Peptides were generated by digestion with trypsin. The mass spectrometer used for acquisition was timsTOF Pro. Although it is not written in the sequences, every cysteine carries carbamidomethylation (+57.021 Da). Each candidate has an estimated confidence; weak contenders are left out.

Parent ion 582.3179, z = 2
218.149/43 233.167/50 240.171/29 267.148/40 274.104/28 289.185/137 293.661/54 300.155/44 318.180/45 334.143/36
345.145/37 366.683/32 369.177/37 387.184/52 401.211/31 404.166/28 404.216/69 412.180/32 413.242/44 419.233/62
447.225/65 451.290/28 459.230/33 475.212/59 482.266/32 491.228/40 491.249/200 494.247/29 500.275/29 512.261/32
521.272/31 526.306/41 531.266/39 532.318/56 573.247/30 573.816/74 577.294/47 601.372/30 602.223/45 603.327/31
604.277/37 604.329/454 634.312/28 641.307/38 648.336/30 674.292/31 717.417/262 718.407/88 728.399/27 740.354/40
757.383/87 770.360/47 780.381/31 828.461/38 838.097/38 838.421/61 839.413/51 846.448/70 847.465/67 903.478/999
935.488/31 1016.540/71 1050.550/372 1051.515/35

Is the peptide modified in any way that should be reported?
No, none.

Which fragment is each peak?
903.478 is y9; 604.329 is y6; 1050.550 is y10; 717.417 is y7; 491.249 is y5; 289.185 is y3; 573.816 is parent-17^2; 846.448 is y8; 404.216 is y4; 447.225 is b4; 293.661 is y6-18^2; 387.184 is y4-17; 233.167 is a2; 318.180 is b3; 300.155 is internal GEL; 413.242 is internal GELL; 218.149 is y2; 828.461 is y8-18; 334.143 is internal FGE; 274.104 is internal SDA

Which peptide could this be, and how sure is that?
1. IFGELLSDAAK (99%)